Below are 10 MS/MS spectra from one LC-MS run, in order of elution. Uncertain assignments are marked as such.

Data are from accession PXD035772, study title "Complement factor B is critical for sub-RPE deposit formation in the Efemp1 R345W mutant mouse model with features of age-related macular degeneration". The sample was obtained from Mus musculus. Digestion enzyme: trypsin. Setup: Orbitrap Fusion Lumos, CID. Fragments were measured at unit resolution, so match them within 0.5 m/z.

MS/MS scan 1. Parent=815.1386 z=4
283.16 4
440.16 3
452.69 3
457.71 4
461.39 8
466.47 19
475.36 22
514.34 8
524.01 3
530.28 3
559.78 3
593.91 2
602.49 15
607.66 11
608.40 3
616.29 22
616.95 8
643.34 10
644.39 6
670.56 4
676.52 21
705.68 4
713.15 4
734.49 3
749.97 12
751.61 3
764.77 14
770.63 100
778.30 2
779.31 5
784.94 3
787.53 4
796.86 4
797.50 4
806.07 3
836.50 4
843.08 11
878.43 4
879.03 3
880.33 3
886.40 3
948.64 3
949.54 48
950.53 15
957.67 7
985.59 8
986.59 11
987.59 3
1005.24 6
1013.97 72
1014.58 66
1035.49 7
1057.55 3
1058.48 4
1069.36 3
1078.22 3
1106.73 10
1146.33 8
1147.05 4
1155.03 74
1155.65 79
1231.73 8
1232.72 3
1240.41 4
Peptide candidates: {"[+229.1629]-GPP[+15.9949]GPQGLPGQP[+15.9949]GTAGEP[+15.9949]GRDGNP[+15.9949]GSDGQPGR": "very low", "[+229.1629]-GPP[+15.9949]GPQGLPGQP[+15.9949]GTAGEP[+15.9949]GRDGNPGSDGQP[+15.9949]GR": "very low"}
The fragments leave the site open.
Matched peaks (best match):
283.16 4 ?
440.16 3 ?
452.69 3 ?
457.71 4 ?
461.39 8 ?
466.47 19 ?
475.36 22 b8++
514.34 8 y5+
524.01 3 ?
530.28 3 ?
559.78 3 ?
593.91 2 ?
602.49 15 ?
607.66 11 ?
608.40 3 ?
616.29 22 b11++
616.95 8 ?
643.34 10 ?
644.39 6 ?
670.56 4 ?
676.52 21 y21+++
705.68 4 ?
713.15 4 ?
734.49 3 ?
749.97 12 y15++
751.61 3 ?
764.77 14 ?
770.63 100 y24+++
778.30 2 ?
779.31 5 ?
784.94 3 ?
787.53 4 ?
796.86 4 ?
797.50 4 ?
806.07 3 ?
836.50 4 b7+
843.08 11 y17++
878.43 4 y18++
879.03 3 ?
880.33 3 ?
886.40 3 y9+
948.64 3 ?
949.54 48 b8+
950.53 15 b8+ isotope
957.67 7 y20++
985.59 8 ?
986.59 11 ?
987.59 3 ?
1005.24 6 ?
1013.97 72 y21++
1014.58 66 ?
1035.49 7 ?
1057.55 3 y11+
1058.48 4 ?
1069.36 3 ?
1078.22 3 y22++
1106.73 10 y23++
1146.33 8 y24-H2O++
1147.05 4 ?
1155.03 74 y24++
1155.65 79 ?
1231.73 8 b11+
1232.72 3 b11+ isotope
1240.41 4 ?

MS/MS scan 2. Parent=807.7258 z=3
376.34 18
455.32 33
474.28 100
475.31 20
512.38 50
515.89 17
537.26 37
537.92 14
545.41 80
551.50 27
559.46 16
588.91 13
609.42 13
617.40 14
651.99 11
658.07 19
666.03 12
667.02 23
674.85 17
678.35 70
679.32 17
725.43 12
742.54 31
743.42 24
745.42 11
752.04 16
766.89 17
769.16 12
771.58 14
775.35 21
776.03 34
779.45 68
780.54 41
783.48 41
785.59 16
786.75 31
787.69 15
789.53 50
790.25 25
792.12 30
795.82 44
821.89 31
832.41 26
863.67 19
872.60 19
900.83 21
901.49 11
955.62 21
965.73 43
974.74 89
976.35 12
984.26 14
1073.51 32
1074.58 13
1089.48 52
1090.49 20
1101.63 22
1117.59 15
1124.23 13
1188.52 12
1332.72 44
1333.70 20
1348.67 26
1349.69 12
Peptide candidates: {"[+229.1629]-GPAGPP[+15.9949]GPPGASGSP[+15.9949]GLQGM[+15.9949]P[+15.9949]GER": "very low"}
Matched peaks:
376.34 18 ?
455.32 33 b3+
474.28 100 y4+
475.31 20 y4+ isotope
512.38 50 b4+
515.89 17 ?
537.26 37 ?
537.92 14 ?
545.41 80 y10++
551.50 27 ?
559.46 16 ?
588.91 13 y11++
609.42 13 b5+
617.40 14 y12++
651.99 11 y13-H2O++
658.07 19 b14-H2O++
666.03 12 ?
667.02 23 b14++
674.85 17 ?
678.35 70 y6+
679.32 17 y6+ isotope
725.43 12 ?
742.54 31 ?
743.42 24 ?
745.42 11 ?
752.04 16 b16++
766.89 17 ?
769.16 12 ?
771.58 14 ?
775.35 21 ?
776.03 34 ?
779.45 68 b7+
780.54 41 b7+ isotope
783.48 41 ?
785.59 16 ?
786.75 31 ?
787.69 15 ?
789.53 50 ?
790.25 25 ?
792.12 30 ?
795.82 44 ?
821.89 31 y17++
832.41 26 ?
863.67 19 b18-H2O++
872.60 19 b18++
900.83 21 ?
901.49 11 ?
955.62 21 y20++ or b9-H2O+
965.73 43 b20-H2O++
974.74 89 b20++
976.35 12 y9+
984.26 14 y21++
1073.51 32 ?
1074.58 13 ?
1089.48 52 y10+
1090.49 20 y10+ isotope
1101.63 22 b11+
1117.59 15 ?
1124.23 13 b23++
1188.52 12 b12+
1332.72 44 b14+
1333.70 20 b14+ isotope
1348.67 26 ?
1349.69 12 ?

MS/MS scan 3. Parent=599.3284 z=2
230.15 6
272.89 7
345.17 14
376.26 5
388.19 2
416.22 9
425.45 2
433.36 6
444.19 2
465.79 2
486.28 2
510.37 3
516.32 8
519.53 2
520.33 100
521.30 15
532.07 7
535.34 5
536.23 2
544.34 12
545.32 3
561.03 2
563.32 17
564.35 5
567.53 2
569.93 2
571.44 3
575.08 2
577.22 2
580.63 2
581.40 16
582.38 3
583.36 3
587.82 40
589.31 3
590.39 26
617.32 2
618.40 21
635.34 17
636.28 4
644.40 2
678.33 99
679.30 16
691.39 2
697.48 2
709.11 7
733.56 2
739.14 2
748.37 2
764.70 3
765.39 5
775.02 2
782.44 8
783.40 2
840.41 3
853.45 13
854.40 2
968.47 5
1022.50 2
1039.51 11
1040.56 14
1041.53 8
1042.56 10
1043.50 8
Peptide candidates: {"[+229.1629]-DAFN[+0.9840]SGK[+229.1629]": "high"}
Matched peaks:
230.15 6 ?
272.89 7 ?
345.17 14 b1+
376.26 5 y1+
388.19 2 a2+
416.22 9 b2+
425.45 2 ?
433.36 6 y2+
444.19 2 ?
465.79 2 ?
486.28 2 ?
510.37 3 ?
516.32 8 ?
519.53 2 ?
520.33 100 y3+
521.30 15 y3+ isotope
532.07 7 ?
535.34 5 a3+
536.23 2 ?
544.34 12 ?
545.32 3 ?
561.03 2 ?
563.32 17 b3+
564.35 5 b3+ isotope
567.53 2 ?
569.93 2 ?
571.44 3 ?
575.08 2 ?
577.22 2 ?
580.63 2 ?
581.40 16 ?
582.38 3 ?
583.36 3 ?
587.82 40 ?
589.31 3 ?
590.39 26 parent-H2O++
617.32 2 y4-H2O+
618.40 21 y4-NH3+
635.34 17 y4+
636.28 4 y4+ isotope
644.40 2 ?
678.33 99 b4+
679.30 16 b4+ isotope
691.39 2 ?
697.48 2 ?
709.11 7 ?
733.56 2 ?
739.14 2 ?
748.37 2 b5-NH3+
764.70 3 ?
765.39 5 ?
775.02 2 ?
782.44 8 y5+
783.40 2 y5+ isotope
840.41 3 ?
853.45 13 y6+
854.40 2 y6+ isotope
968.47 5 ?
1022.50 2 ?
1039.51 11 ?
1040.56 14 ?
1041.53 8 ?
1042.56 10 ?
1043.50 8 ?

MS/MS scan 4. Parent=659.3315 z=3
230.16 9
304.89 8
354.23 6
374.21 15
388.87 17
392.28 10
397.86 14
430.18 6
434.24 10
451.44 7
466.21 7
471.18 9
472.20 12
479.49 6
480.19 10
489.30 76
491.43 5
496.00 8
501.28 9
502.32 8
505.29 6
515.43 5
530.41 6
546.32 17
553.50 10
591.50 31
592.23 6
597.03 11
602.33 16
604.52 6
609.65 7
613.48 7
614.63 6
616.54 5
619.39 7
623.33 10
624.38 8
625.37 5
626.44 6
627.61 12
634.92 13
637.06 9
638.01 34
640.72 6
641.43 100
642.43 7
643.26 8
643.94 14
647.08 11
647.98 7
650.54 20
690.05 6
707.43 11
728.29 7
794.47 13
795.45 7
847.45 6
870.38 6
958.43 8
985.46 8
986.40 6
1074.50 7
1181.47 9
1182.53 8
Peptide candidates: {"[+229.1629]-LHQVSPVDSGEYVC[+57.0215]R as its M+1 isotope": "fairly high"}
Matched peaks:
230.16 9 ?
304.89 8 ?
354.23 6 b4++
374.21 15 ?
388.87 17 ?
392.28 10 y6++
397.86 14 b5++
430.18 6 ?
434.24 10 y3+
451.44 7 ?
466.21 7 ?
471.18 9 ?
472.20 12 ?
479.49 6 ?
480.19 10 b2+
489.30 76 ?
491.43 5 ?
496.00 8 b7++
501.28 9 ?
502.32 8 ?
505.29 6 ?
515.43 5 ?
530.41 6 ?
546.32 17 ?
553.50 10 b8++
591.50 31 y10++
592.23 6 ?
597.03 11 b9++
602.33 16 ?
604.52 6 ?
609.65 7 ?
613.48 7 ?
614.63 6 ?
616.54 5 ?
619.39 7 ?
623.33 10 ?
624.38 8 ?
625.37 5 ?
626.44 6 ?
627.61 12 ?
634.92 13 y11++
637.06 9 ?
638.01 34 ?
640.72 6 ?
641.43 100 ?
642.43 7 ?
643.26 8 ?
643.94 14 ?
647.08 11 ?
647.98 7 ?
650.54 20 ?
690.05 6 b11++
707.43 11 b4+
728.29 7 ?
794.47 13 b5+
795.45 7 b5+ isotope
847.45 6 ?
870.38 6 y7+
958.43 8 ?
985.46 8 y8+
986.40 6 y8+ isotope
1074.50 7 ?
1181.47 9 y10+
1182.53 8 y10+ isotope

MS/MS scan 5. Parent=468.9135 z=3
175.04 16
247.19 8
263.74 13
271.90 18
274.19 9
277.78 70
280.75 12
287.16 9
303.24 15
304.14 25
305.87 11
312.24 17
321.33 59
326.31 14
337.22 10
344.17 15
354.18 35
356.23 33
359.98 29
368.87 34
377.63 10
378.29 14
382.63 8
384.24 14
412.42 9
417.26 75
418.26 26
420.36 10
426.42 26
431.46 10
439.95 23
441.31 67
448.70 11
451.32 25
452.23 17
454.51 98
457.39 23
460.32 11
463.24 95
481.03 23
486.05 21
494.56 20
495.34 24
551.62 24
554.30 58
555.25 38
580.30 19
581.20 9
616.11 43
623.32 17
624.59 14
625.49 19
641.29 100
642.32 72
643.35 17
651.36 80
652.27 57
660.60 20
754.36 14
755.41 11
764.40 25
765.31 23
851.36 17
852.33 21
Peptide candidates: {"[+229.1629]-W[+3.9949]C[+57.0215]ALSHLER": "fairly high"}
Matched peaks:
175.04 16 y1+
247.19 8 ?
263.74 13 ?
271.90 18 ?
274.19 9 ?
277.78 70 y4++
280.75 12 ?
287.16 9 y2-NH3+
303.24 15 ?
304.14 25 y2+
305.87 11 ?
312.24 17 ?
321.33 59 y5++
326.31 14 ?
337.22 10 ?
344.17 15 ?
354.18 35 ?
356.23 33 ?
359.98 29 ?
368.87 34 ?
377.63 10 y6++
378.29 14 ?
382.63 8 b4++
384.24 14 ?
412.42 9 ?
417.26 75 y3+
418.26 26 y3+ isotope
420.36 10 ?
426.42 26 b5++
431.46 10 ?
439.95 23 ?
441.31 67 ?
448.70 11 ?
451.32 25 ?
452.23 17 ?
454.51 98 ?
457.39 23 ?
460.32 11 ?
463.24 95 parent-H2O+++
481.03 23 ?
486.05 21 ?
494.56 20 ?
495.34 24 ?
551.62 24 ?
554.30 58 y4+
555.25 38 ?
580.30 19 b2+
581.20 9 b2+ isotope
616.11 43 b8++
623.32 17 a3+ or y5-H2O+
624.59 14 ?
625.49 19 ?
641.29 100 y5+
642.32 72 ?
643.35 17 ?
651.36 80 b3+
652.27 57 ?
660.60 20 ?
754.36 14 y6+
755.41 11 ?
764.40 25 b4+
765.31 23 ?
851.36 17 b5+
852.33 21 ?

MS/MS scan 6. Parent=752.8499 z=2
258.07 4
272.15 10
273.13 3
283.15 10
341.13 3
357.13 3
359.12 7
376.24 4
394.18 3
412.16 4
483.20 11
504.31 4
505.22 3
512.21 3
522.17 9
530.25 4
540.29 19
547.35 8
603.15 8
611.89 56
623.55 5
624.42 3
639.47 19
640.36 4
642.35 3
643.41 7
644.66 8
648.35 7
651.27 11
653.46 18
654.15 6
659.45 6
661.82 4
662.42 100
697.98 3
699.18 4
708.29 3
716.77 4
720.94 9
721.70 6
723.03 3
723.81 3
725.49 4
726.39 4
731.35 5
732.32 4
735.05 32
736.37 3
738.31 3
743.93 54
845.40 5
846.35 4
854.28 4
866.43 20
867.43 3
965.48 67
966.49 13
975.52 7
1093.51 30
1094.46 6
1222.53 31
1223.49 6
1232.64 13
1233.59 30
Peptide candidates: {"[+229.1629]-C[+57.0215]NFTNVQETY": "high"}
Matched peaks:
258.07 4 ?
272.15 10 ?
273.13 3 ?
283.15 10 y2+
341.13 3 ?
357.13 3 ?
359.12 7 ?
376.24 4 ?
394.18 3 y3-H2O+
412.16 4 y3+
483.20 11 ?
504.31 4 b2+
505.22 3 ?
512.21 3 ?
522.17 9 y4-H2O+
530.25 4 ?
540.29 19 y4+
547.35 8 ?
603.15 8 ?
611.89 56 ?
623.55 5 ?
624.42 3 ?
639.47 19 y5+
640.36 4 y5+ isotope
642.35 3 ?
643.41 7 ?
644.66 8 ?
648.35 7 ?
651.27 11 b3+
653.46 18 ?
654.15 6 ?
659.45 6 ?
661.82 4 ?
662.42 100 ?
697.98 3 ?
699.18 4 ?
708.29 3 ?
716.77 4 ?
720.94 9 ?
721.70 6 ?
723.03 3 ?
723.81 3 ?
725.49 4 ?
726.39 4 ?
731.35 5 ?
732.32 4 ?
735.05 32 ?
736.37 3 y6-NH3+
738.31 3 ?
743.93 54 parent-H2O++
845.40 5 ?
846.35 4 ?
854.28 4 ?
866.43 20 b5+
867.43 3 b5+ isotope
965.48 67 b6+
966.49 13 b6+ isotope
975.52 7 ?
1093.51 30 b7+
1094.46 6 b7+ isotope
1222.53 31 b8+
1223.49 6 b8+ isotope
1232.64 13 ?
1233.59 30 ?

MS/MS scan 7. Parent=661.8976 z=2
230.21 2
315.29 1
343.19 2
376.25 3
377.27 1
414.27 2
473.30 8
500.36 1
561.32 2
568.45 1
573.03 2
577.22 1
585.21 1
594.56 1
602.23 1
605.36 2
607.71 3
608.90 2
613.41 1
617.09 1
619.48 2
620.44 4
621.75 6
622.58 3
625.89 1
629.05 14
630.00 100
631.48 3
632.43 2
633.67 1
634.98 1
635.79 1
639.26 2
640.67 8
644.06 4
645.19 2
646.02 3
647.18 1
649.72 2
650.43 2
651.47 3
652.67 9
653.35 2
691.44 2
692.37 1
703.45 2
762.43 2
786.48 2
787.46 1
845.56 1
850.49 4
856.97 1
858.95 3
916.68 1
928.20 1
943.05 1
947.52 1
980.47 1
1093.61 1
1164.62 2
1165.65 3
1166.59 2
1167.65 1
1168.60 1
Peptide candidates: {"[+229.1629]-LAM[+15.9949]AAFPK[+229.1629]": "fairly high"}
Matched peaks:
230.21 2 ?
315.29 1 ?
343.19 2 ?
376.25 3 y1+
377.27 1 ?
414.27 2 ?
473.30 8 y2+
500.36 1 ?
561.32 2 ?
568.45 1 ?
573.03 2 ?
577.22 1 ?
585.21 1 ?
594.56 1 ?
602.23 1 ?
605.36 2 ?
607.71 3 ?
608.90 2 ?
613.41 1 ?
617.09 1 ?
619.48 2 ?
620.44 4 y3+
621.75 6 ?
622.58 3 ?
625.89 1 ?
629.05 14 ?
630.00 100 ?
631.48 3 ?
632.43 2 ?
633.67 1 ?
634.98 1 ?
635.79 1 ?
639.26 2 ?
640.67 8 ?
644.06 4 ?
645.19 2 ?
646.02 3 ?
647.18 1 ?
649.72 2 ?
650.43 2 ?
651.47 3 ?
652.67 9 parent-H2O++
653.35 2 ?
691.44 2 ?
692.37 1 ?
703.45 2 b5+
762.43 2 y5+
786.48 2 ?
787.46 1 ?
845.56 1 ?
850.49 4 b6+
856.97 1 ?
858.95 3 ?
916.68 1 ?
928.20 1 ?
943.05 1 ?
947.52 1 ?
980.47 1 ?
1093.61 1 ?
1164.62 2 ?
1165.65 3 ?
1166.59 2 ?
1167.65 1 ?
1168.60 1 ?

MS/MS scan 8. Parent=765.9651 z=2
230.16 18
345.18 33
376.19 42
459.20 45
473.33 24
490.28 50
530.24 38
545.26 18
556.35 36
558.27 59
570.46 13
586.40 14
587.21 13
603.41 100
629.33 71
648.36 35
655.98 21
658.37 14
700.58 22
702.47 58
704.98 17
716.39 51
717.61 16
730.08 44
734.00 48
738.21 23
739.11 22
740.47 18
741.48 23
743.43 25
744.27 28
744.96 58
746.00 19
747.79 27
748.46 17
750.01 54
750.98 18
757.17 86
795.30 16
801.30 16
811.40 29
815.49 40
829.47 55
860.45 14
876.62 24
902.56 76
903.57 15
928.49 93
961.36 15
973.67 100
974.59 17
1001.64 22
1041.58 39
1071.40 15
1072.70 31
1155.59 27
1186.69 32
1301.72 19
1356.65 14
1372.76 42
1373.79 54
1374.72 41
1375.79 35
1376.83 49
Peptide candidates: {"[+229.1629]-N[+0.9840]NVASLVINK[+229.1629]": "fairly high"}
Matched peaks:
230.16 18 ?
345.18 33 b1+
376.19 42 y1+
459.20 45 b2+
473.33 24 y2-NH3+
490.28 50 y2+
530.24 38 a3+
545.26 18 ?
556.35 36 ?
558.27 59 b3+
570.46 13 ?
586.40 14 y3-NH3+
587.21 13 ?
603.41 100 y3+
629.33 71 b4+
648.36 35 ?
655.98 21 ?
658.37 14 ?
700.58 22 ?
702.47 58 y4+
704.98 17 ?
716.39 51 b5+
717.61 16 ?
730.08 44 ?
734.00 48 ?
738.21 23 ?
739.11 22 ?
740.47 18 ?
741.48 23 ?
743.43 25 ?
744.27 28 ?
744.96 58 ?
746.00 19 ?
747.79 27 ?
748.46 17 ?
750.01 54 ?
750.98 18 ?
757.17 86 parent-H2O++
795.30 16 ?
801.30 16 ?
811.40 29 b6-H2O+
815.49 40 y5+
829.47 55 b6+
860.45 14 ?
876.62 24 ?
902.56 76 y6+
903.57 15 y6+ isotope
928.49 93 b7+
961.36 15 ?
973.67 100 y7+
974.59 17 y7+ isotope
1001.64 22 ?
1041.58 39 b8+
1071.40 15 ?
1072.70 31 y8+
1155.59 27 b9+
1186.69 32 y9+
1301.72 19 ?
1356.65 14 ?
1372.76 42 ?
1373.79 54 ?
1374.72 41 ?
1375.79 35 ?
1376.83 49 ?

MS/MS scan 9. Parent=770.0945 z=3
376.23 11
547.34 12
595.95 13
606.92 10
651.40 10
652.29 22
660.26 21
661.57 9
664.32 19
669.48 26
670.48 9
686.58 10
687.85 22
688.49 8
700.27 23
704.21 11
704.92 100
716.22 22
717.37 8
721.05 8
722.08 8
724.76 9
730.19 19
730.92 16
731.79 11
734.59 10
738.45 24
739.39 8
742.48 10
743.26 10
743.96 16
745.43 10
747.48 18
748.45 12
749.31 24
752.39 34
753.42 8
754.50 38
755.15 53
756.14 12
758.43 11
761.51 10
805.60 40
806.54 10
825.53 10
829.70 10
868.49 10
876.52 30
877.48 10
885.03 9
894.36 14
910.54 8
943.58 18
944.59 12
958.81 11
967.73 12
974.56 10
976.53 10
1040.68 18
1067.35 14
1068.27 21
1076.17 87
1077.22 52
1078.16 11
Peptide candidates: {"[+229.1629]-YEESLRPNFPVSIGNK[+229.1629]": "fairly high"}
Matched peaks:
376.23 11 y1+
547.34 12 y3+
595.95 13 ?
606.92 10 ?
651.40 10 b3+ or y10++
652.29 22 ?
660.26 21 y4+
661.57 9 ?
664.32 19 ?
669.48 26 ?
670.48 9 ?
686.58 10 ?
687.85 22 ?
688.49 8 ?
700.27 23 ?
704.21 11 ?
704.92 100 ?
716.22 22 ?
717.37 8 ?
721.05 8 ?
722.08 8 ?
724.76 9 ?
730.19 19 ?
730.92 16 ?
731.79 11 ?
734.59 10 ?
738.45 24 b4+
739.39 8 b4+ isotope
742.48 10 ?
743.26 10 ?
743.96 16 ?
745.43 10 ?
747.48 18 y5+
748.45 12 ?
749.31 24 ?
752.39 34 ?
753.42 8 ?
754.50 38 ?
755.15 53 ?
756.14 12 ?
758.43 11 ?
761.51 10 ?
805.60 40 ?
806.54 10 ?
825.53 10 ?
829.70 10 y13++
868.49 10 ?
876.52 30 ?
877.48 10 ?
885.03 9 ?
894.36 14 y14++
910.54 8 ?
943.58 18 y7+
944.59 12 y7+ isotope
958.81 11 y15++
967.73 12 ?
974.56 10 ?
976.53 10 ?
1040.68 18 ?
1067.35 14 ?
1068.27 21 ?
1076.17 87 ?
1077.22 52 ?
1078.16 11 ?

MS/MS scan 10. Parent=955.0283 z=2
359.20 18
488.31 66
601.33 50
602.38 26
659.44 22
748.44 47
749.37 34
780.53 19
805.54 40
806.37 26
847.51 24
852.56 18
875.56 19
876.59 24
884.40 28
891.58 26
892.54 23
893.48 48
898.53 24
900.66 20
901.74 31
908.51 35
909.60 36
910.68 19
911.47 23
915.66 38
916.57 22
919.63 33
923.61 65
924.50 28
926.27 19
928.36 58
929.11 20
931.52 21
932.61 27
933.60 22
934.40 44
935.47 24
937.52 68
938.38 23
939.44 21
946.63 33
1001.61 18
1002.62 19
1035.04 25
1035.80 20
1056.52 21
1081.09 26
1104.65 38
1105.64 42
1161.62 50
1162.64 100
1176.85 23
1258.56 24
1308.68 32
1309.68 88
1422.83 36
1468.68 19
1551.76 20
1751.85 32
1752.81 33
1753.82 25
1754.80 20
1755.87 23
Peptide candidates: {"[+229.1629]-EEIFGPVQQIM[+31.9898]K[+229.1629]": "fairly high"}
Matched peaks:
359.20 18 b1+
488.31 66 b2+
601.33 50 b3+
602.38 26 b3+ isotope
659.44 22 ?
748.44 47 b4+
749.37 34 ?
780.53 19 y4+
805.54 40 b5+
806.37 26 b5+ isotope
847.51 24 ?
852.56 18 ?
875.56 19 ?
876.59 24 ?
884.40 28 b6-H2O+
891.58 26 y5-NH3+
892.54 23 ?
893.48 48 ?
898.53 24 ?
900.66 20 ?
901.74 31 ?
908.51 35 y5+
909.60 36 ?
910.68 19 ?
911.47 23 ?
915.66 38 ?
916.57 22 ?
919.63 33 ?
923.61 65 ?
924.50 28 ?
926.27 19 ?
928.36 58 ?
929.11 20 ?
931.52 21 ?
932.61 27 ?
933.60 22 ?
934.40 44 ?
935.47 24 ?
937.52 68 ?
938.38 23 ?
939.44 21 ?
946.63 33 ?
1001.61 18 b7+
1002.62 19 ?
1035.04 25 ?
1035.80 20 ?
1056.52 21 ?
1081.09 26 ?
1104.65 38 y7+
1105.64 42 ?
1161.62 50 y8+
1162.64 100 ?
1176.85 23 ?
1258.56 24 ?
1308.68 32 y9+
1309.68 88 ?
1422.83 36 ?
1468.68 19 ?
1551.76 20 ?
1751.85 32 ?
1752.81 33 ?
1753.82 25 ?
1754.80 20 ?
1755.87 23 ?